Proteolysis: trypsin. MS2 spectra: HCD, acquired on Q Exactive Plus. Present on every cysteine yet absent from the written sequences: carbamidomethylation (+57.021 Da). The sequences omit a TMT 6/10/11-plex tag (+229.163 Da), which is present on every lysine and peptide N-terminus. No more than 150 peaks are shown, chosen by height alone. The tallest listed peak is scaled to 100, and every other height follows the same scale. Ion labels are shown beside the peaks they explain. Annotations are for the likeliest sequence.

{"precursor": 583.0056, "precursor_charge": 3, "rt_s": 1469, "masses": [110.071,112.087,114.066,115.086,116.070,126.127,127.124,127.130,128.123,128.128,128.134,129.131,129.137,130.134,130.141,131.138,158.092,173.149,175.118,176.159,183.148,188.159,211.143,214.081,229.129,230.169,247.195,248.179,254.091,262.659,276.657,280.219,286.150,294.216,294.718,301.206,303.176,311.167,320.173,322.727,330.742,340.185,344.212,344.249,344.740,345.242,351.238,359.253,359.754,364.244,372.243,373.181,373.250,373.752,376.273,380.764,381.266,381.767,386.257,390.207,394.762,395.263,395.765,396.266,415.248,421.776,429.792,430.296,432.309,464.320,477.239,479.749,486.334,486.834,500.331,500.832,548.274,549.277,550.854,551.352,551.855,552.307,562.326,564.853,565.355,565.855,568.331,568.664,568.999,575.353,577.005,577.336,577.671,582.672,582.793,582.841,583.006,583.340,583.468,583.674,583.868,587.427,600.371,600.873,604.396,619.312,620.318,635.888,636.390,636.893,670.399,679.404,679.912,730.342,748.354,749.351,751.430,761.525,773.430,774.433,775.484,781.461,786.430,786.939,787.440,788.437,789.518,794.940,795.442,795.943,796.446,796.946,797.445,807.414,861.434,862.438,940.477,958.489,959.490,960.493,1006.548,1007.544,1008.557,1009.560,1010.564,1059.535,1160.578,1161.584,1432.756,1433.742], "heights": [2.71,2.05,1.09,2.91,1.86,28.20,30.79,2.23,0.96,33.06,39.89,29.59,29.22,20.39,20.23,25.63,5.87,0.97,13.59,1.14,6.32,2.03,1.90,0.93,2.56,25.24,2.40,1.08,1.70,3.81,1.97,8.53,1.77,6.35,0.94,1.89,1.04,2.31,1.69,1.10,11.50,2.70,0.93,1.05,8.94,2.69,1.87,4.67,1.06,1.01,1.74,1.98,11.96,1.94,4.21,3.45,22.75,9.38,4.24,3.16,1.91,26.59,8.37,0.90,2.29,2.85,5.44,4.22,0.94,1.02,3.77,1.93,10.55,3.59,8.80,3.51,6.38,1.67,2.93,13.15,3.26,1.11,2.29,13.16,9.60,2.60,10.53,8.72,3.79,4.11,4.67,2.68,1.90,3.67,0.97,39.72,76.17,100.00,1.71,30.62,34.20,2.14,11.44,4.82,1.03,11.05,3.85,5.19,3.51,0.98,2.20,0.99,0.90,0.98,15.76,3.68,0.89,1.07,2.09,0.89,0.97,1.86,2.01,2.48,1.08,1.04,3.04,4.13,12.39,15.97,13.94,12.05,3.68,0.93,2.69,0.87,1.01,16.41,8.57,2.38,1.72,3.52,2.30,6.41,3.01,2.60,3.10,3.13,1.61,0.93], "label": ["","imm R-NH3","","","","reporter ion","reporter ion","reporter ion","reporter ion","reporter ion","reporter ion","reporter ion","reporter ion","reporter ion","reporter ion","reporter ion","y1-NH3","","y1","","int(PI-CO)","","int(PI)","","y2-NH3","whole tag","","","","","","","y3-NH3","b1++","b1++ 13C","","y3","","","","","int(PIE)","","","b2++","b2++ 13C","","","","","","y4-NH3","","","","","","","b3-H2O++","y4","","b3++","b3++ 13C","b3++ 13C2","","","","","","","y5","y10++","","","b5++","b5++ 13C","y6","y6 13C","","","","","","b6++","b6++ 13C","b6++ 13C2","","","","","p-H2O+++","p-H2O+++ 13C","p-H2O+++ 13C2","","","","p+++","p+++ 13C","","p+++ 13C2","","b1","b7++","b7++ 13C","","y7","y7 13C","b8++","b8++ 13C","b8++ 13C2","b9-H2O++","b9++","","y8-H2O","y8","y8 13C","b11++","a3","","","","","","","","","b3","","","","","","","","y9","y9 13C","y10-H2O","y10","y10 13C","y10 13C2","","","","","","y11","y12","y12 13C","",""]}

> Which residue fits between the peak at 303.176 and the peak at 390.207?
Between the peaks lies a gap of 87.031, matching serine (S), for which the residue mass is 87.032.

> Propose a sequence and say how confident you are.
KTTPIEAASSGAR
Assignment confidence: very strong
Runners-up: nothing close